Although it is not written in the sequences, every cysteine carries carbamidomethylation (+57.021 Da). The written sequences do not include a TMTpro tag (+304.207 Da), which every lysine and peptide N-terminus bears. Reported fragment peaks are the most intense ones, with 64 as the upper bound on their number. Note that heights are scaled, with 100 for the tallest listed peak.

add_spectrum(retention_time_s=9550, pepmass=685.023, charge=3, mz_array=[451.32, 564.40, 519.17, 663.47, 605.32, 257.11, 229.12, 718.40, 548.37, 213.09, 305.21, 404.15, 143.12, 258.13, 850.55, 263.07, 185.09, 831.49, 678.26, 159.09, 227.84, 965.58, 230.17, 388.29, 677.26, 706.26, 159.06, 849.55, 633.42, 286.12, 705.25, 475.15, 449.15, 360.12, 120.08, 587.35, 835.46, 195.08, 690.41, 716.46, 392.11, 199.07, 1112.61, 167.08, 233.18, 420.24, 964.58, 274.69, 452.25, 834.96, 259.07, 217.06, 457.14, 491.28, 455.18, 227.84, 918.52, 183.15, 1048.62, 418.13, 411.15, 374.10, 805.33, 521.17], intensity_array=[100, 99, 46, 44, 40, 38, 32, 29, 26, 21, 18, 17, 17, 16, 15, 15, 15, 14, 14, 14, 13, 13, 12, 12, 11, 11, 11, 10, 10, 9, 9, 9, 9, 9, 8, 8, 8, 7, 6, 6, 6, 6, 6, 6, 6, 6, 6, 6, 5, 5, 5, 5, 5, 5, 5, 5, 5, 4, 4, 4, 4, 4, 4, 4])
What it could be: {"DANILSEQM[Oxidation]S[Phospho]LK": "98%"}
Mods: oxidation on M9 and phosphorylation on S10
Molecular formula: C72[13C]14H148N17[15N]4O31PS
Theoretical neutral mass: 2052.0460 Da
From protein: Calmodulin-regulated spectrin-associated protein 1 (CAMSAP1, Q5T5Y3)
Organism: Homo sapiens
Observed mass: 2052.047 Da
Peak annotations:
305.21,tag ion
420.24,b1
451.32,y1
491.28,b2
564.40,y2
605.32,b3
633.42,y3-H3PO4
690.41,a4
718.40,b4
831.49,b5
918.52,b6

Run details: The sample material stems from Homo sapiens. Conditions of this sample: method: TMTpro 18-plex, Orbitrap HCD MS2. Protein cleavage by trypsin. MS/MS fragmentation: HCD.